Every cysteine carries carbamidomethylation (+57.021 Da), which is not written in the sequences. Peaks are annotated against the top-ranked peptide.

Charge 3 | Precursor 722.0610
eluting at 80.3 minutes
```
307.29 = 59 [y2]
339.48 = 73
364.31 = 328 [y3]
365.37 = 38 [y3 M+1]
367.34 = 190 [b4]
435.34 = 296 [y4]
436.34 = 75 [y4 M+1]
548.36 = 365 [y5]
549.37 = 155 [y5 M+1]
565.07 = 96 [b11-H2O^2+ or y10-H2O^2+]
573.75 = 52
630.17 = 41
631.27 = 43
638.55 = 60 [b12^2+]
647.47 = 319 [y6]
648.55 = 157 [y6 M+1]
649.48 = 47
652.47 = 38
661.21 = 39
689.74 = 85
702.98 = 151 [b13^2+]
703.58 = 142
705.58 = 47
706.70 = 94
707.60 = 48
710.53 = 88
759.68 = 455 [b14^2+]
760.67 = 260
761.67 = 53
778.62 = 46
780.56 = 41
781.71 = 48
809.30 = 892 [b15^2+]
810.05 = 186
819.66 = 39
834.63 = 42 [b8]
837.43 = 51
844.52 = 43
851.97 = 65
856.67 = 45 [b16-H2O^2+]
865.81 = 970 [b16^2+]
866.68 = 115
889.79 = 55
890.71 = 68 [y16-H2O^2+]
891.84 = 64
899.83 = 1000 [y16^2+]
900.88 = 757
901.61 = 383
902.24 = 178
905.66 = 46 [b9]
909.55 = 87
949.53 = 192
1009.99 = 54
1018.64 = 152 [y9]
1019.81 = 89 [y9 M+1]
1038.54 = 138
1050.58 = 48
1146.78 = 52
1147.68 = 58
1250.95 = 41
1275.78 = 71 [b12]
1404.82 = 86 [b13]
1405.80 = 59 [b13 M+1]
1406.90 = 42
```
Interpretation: GPIVPEIQALQEEIVIAGCK
Conf.: 99%
Not ruled out: none close
Calculated monoisotopic mass: 2163.1609 Da
Precursor error: +0.1 ppm
Explained intensity: 61%
Backbone bonds with an ion: 11 of 19
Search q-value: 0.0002
Protein match: Teneurin-4 (Tenm4, Q3UHK6)
Species: Mus musculus
Observed mass: 2163.161 Da

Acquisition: The sample was sourced from Mus musculus. The protein sample was treated with trypsin for digestion. Which instrument and fragmentation? LTQ Orbitrap and CID. Fragment m/z values are accurate only to about 0.5.